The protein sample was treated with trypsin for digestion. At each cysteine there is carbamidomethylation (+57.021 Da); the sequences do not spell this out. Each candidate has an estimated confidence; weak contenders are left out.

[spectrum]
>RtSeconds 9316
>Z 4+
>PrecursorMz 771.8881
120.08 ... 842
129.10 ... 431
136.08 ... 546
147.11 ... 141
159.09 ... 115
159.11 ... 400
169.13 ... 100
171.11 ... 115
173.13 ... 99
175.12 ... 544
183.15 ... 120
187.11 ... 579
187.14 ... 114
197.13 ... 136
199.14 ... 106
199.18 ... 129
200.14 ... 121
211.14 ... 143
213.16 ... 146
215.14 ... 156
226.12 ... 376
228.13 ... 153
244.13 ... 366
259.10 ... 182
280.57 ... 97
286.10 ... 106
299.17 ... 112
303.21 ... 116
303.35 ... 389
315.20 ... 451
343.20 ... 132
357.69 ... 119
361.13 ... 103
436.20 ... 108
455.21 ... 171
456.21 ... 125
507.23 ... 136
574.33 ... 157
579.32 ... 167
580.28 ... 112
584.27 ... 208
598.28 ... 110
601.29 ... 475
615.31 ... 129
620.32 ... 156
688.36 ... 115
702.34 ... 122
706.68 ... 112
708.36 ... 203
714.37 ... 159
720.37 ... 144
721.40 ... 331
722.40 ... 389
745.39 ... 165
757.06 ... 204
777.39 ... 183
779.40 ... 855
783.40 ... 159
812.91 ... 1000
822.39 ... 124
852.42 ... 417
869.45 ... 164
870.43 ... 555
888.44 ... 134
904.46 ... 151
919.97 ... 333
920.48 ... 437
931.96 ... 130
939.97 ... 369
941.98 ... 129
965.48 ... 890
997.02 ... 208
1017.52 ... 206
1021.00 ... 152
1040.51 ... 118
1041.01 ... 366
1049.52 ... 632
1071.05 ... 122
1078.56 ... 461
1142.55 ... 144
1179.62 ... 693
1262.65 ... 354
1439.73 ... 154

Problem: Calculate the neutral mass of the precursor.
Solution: 3083.523 Da [(m/z − 1.00728) × 4].

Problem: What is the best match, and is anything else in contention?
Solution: VSGVSGNLSSVGSDTLANLM(+15.99)TLWAEEFKR
Est. probability: 99%

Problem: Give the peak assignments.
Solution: y13++ = 812.91, y7 = 965.48, y6 = 779.40, imm. F = 120.08, y9 = 1179.62, y18++ = 1049.52, b2 = 187.11, b10-H2O = 870.43, y1 = 175.12, b7 = 601.29, y8 = 1078.56, a4 = 315.20, y15++ isotope = 920.48, a2 = 159.11, b3-H2O = 226.12, b3 = 244.13, y18-NH3++ = 1041.01, y10-CH4SO = 1262.65, y15++ = 919.97, b7-NH3 = 584.27, y18-CH4SO++ = 1017.52, y5 = 708.36, y12++ = 777.39, int(SGN) = 259.10, y4 = 579.32, y12-CH4SO++ = 745.39, y14++ = 869.45, b8 = 714.37, b9-H2O = 783.40, int(TL) = 215.14, y11 = 1439.73, int(NL) = 228.13, y17++ = 1021.00, y11++ = 720.37, y20++ = 1142.55, int(TL-H2O) = 197.13, b10 = 888.44, b4 = 343.20, int(NL-CO) = 200.14, y18-H2O++ = 1040.51, y2 = 303.21, imm. W = 159.09, int(TL-CO) = 187.14, int(LAN) = 299.17, int(GSDT) = 361.13

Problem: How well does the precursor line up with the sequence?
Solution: The theoretical value, m/z 771.8881, yields a relative error of 0.0 ppm.

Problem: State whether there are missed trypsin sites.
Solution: 1 altogether: after K28.

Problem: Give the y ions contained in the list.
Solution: y1, y2, y4, y5, y6, y7, y8, y9, y11, y12, y13, y14, y15, y17, y18 and y20.